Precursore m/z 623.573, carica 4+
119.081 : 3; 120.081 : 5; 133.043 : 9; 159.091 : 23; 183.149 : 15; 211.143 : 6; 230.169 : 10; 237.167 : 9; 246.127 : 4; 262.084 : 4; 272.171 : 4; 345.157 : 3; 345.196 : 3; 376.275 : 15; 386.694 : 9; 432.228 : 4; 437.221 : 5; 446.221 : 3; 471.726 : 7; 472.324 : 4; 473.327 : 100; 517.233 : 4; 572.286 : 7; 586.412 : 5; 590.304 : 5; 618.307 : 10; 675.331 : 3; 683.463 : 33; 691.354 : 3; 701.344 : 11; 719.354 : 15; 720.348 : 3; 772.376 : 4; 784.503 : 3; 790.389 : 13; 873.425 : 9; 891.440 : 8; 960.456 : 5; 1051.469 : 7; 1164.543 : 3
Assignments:
ion	m/z
y1 +K[TMT6plex]	376.275
y2 +P	473.327
y2++	237.167
y3 +L	586.412
y4 +P	683.463
b1 +[TMT6plex]-D	345.196
b2 +S	432.228
b3 +W	618.307
b4 +T	719.354
b5 +A	790.389
b6 +T	891.440
b7 +C[Carbamidomethyl]	1051.469
b8 +L	1164.543
b4-H2O	701.344
b5-H2O	772.376
b6-H2O	873.425
PL-CO internal	183.149
PL internal	211.143
TC[Carbamidomethyl] internal	262.084
C[Carbamidomethyl]LA internal	345.157
C(cam) immonium	133.043
W immonium	159.091
cleaved tag	230.169
Call: [TMT6plex]-DSWTATC[Carbamidomethyl]LADGNWTPLPK[TMT6plex] (99%)
Modifications: a TMT 6/10/11-plex tag on the N-terminus, carbamidomethylation on C7 and a TMT 6/10/11-plex tag on K18; Elemental formula: C106[13C]8H173N25[15N]2O33S; Monoisotopic mass: 2490.2619 Da; Explained intensity: 81%; Cleavages seen: 12 of 17; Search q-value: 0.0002; Taxon: Gallus gallus; Measured neutral mass: 2490.263 Da

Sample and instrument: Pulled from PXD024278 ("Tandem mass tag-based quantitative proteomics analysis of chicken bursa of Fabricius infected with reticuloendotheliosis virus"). Sample organism: Gallus gallus. Sample conditions: strain: specific-pathogen-free chicken; material: bursa of Fabricius; fraction: 5. Peptides were produced with trypsin as the protease. Data were collected with HCD fragmentation on Q Exactive Plus.